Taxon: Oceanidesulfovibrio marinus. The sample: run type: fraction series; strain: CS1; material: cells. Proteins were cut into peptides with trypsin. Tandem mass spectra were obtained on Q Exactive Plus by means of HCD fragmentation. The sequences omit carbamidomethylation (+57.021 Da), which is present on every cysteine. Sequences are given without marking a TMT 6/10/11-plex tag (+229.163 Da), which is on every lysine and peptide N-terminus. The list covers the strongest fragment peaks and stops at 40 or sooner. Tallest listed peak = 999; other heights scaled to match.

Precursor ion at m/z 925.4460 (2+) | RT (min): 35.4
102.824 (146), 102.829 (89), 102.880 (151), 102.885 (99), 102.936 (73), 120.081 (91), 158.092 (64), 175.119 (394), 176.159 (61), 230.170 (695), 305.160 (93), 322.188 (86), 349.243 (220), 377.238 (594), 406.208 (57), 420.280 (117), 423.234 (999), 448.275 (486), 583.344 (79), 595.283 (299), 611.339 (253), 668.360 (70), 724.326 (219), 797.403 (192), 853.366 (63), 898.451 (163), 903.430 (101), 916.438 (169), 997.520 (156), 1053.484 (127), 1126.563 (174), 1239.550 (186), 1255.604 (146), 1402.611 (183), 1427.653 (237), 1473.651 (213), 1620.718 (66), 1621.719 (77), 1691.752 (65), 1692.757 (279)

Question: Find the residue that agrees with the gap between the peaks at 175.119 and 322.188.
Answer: They sit 147.069 apart, and that matches phenylalanine (F) (residue mass 147.068).

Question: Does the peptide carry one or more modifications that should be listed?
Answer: No modifications to list.

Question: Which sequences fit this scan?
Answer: FAYGETVEEGDTFR
Posterior probability: 0.99
Other possibilities: none in contention

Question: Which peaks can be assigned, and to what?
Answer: y1 +R 175.119, y2 +F 322.188, y3 +T 423.234, y5 +GD 595.283, y6 +E 724.326, y7 +E 853.366, y9 +TV 1053.484, y11 +GE 1239.550, y12 +Y 1402.611, y13 +A 1473.651, b1 +F 377.238, b2 +A 448.275, b3 +Y 611.339, b4 +G 668.360, b5 +E 797.403, b6 +T 898.451, b7 +V 997.520, b8 +E 1126.563, b9 +E 1255.604, b11 +GD 1427.653, y1-NH3 158.092, y2-NH3 305.160, y3-NH3 406.208, a1 349.243, a2 420.280, a3 583.344, p-H2O^2 916.438, imm(F) 120.081, cleaved tag 230.170